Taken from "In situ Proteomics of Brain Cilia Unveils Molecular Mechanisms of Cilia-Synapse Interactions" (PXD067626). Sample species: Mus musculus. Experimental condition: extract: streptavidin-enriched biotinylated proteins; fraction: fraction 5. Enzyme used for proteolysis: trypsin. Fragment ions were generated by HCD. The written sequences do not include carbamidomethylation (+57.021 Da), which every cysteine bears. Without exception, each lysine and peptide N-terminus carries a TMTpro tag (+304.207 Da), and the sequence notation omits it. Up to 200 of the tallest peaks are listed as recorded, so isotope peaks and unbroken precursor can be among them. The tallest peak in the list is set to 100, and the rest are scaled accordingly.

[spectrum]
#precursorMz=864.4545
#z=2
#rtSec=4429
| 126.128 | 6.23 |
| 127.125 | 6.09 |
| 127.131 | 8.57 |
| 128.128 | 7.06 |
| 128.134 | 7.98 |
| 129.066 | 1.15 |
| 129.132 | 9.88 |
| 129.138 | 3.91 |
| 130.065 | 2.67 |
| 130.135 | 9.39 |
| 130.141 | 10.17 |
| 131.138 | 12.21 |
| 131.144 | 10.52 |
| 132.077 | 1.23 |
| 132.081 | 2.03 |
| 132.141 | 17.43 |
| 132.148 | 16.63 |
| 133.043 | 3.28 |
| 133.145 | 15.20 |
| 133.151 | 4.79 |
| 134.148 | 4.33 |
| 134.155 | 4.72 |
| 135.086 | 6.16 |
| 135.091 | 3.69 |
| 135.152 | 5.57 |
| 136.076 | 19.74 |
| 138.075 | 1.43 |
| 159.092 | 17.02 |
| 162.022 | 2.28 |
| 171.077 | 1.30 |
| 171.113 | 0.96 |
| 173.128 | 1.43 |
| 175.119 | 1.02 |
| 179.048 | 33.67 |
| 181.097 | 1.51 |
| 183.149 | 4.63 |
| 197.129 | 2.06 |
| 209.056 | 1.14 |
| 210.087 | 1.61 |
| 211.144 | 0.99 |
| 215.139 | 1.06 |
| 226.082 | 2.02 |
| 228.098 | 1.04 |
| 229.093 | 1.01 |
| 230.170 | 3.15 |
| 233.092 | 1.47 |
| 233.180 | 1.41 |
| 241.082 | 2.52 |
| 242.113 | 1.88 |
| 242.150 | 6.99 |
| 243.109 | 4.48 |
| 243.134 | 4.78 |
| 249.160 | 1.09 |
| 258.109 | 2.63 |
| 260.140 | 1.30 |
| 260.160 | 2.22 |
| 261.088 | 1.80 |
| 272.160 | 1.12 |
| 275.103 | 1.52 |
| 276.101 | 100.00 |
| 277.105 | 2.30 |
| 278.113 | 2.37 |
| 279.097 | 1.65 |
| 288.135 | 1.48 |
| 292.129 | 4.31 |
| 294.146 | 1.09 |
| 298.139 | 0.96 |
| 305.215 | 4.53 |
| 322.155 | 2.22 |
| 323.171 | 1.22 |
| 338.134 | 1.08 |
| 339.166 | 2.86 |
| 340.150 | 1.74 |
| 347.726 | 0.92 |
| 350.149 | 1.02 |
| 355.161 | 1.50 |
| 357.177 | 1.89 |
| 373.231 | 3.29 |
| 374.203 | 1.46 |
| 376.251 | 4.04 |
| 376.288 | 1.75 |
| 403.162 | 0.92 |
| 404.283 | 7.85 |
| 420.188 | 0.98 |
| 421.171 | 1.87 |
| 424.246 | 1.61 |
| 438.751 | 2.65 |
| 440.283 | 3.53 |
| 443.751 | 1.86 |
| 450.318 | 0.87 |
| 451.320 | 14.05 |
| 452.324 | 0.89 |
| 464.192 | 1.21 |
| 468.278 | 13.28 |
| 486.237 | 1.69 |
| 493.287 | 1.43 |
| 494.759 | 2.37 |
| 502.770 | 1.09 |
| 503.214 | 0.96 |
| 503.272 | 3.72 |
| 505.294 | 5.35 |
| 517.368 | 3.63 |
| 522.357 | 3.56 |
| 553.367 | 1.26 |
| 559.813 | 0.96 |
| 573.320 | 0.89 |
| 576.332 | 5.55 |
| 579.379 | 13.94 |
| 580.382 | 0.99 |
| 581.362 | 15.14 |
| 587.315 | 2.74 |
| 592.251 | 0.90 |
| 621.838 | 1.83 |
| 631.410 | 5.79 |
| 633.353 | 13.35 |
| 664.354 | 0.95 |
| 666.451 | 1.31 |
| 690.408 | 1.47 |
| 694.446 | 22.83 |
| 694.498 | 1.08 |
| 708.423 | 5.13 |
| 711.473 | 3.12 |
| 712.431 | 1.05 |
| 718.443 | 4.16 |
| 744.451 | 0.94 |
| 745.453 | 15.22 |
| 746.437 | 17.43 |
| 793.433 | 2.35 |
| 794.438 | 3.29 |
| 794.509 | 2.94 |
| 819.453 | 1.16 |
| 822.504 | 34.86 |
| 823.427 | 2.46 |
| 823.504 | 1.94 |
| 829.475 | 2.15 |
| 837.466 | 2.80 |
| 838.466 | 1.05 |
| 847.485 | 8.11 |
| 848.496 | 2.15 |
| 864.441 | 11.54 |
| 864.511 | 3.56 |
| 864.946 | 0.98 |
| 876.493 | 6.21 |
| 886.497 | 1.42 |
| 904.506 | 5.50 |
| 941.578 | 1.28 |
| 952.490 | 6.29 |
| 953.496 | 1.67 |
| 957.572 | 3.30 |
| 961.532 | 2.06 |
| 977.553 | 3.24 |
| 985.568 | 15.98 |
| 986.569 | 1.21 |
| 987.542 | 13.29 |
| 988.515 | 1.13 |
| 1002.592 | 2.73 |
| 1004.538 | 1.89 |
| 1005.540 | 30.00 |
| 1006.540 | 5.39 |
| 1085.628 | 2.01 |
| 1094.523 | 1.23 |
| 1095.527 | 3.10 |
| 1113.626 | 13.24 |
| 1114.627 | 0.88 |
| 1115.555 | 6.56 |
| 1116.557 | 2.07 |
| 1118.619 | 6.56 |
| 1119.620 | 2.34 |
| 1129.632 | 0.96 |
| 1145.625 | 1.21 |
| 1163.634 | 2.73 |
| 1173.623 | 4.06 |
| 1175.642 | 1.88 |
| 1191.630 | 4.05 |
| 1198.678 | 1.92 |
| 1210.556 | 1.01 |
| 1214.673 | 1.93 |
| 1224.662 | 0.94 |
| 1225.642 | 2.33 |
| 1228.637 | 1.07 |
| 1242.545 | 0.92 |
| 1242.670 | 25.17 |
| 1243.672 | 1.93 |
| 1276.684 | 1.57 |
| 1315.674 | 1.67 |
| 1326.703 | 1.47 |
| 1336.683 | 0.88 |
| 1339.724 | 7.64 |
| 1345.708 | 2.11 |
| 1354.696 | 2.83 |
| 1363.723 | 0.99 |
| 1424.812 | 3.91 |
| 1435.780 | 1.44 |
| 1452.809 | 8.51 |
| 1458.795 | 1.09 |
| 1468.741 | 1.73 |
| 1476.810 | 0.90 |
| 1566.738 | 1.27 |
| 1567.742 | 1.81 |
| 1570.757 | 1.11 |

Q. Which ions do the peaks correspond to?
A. 179.048 (y1), 276.101 (y2), 486.237 (y4), 468.278 (b1), 581.362 (b2), 694.446 (b3), 822.504 (b4), 985.568 (b5), 1113.626 (b6), 1242.670 (b7), 1339.724 (b8), 1452.809 (b9), 1224.662 (b7-H2O), 1225.642 (b7-NH3), 1435.780 (b9-NH3), 440.283 (a1), 553.367 (a2), 666.451 (a3), 794.509 (a4), 957.572 (a5), 1085.628 (a6), 1214.673 (a7), 1424.812 (a9), 183.149 (internal PI-CO), 211.144 (internal PI), 242.150 (internal LQ), 258.109 (internal QE), 292.129 (internal QY), 355.161 (internal QEP), 403.162 (internal YQE-H2O), 420.188 (internal QYQ), 421.171 (internal YQE), 133.043 (imm C(cam)), 136.076 (imm Y), 305.215 (cleaved tag), 126.128 (reporter ion), 127.125 (reporter ion), 127.131 (reporter ion), 128.128 (reporter ion), 128.134 (reporter ion), 129.132 (reporter ion), 129.138 (reporter ion), 130.135 (reporter ion), 130.141 (reporter ion), 131.138 (reporter ion), 131.144 (reporter ion), 132.141 (reporter ion), 132.148 (reporter ion), 133.145 (reporter ion), 133.151 (reporter ion), 134.148 (reporter ion), 134.155 (reporter ion), 135.152 (reporter ion), 277.105 (y2 M+1), 823.504 (b4 M+1), 986.569 (b5 M+1), 1114.627 (b6 M+1), 1243.672 (b7 M+1)

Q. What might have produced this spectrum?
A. YLLQYQEPIPC (0.99)

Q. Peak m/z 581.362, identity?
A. For m/z 581.362, the assignment is b2: the first 2 residues (YL), charge 1+.